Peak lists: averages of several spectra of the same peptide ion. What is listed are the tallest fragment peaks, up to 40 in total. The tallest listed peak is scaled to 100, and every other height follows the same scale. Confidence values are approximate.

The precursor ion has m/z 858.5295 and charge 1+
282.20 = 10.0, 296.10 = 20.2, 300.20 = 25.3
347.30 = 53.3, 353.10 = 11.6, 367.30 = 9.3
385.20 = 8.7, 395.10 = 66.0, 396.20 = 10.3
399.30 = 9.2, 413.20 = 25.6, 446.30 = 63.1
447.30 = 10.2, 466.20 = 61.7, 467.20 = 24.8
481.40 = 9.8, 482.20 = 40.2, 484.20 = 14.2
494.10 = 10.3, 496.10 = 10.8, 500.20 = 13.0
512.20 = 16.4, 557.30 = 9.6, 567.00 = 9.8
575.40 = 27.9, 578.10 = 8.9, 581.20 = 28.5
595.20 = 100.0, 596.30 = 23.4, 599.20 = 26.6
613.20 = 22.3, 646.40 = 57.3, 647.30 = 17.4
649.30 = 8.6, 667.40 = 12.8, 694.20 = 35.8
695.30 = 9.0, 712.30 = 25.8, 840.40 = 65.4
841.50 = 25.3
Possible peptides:
1. LVAEVSLK, secure
Chemical formula: C39H71N9O12
Monoisotopic mass: 857.5222 Da
Protein match: Protein-glutamine gamma-glutamyltransferase 2 (Tgm2, Q9WVJ6)
Residues: 602-609
Interpreted peaks:
* 347.30 = y3
* 446.30 = y4
* 575.40 = y5
* 646.40 = y6
* 413.20 = b4
* 512.20 = b5
* 599.20 = b6
* 712.30 = b7
* 557.30 = y5-H2O
* 395.10 = b4-H2O
* 581.20 = b6-H2O
* 694.20 = b7-H2O
* 385.20 = a4
* 484.20 = a5
* 840.40 = parent-H2O
* 396.20 = b4-H2O M+1
* 447.30 = y4 M+1
* 647.30 = y6 M+1
* 695.30 = b7-H2O M+1

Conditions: The analysed material came from Rattus norvegicus. Fragmentation technique: CID. MS2 resolution: low (0.5 m/z tolerance).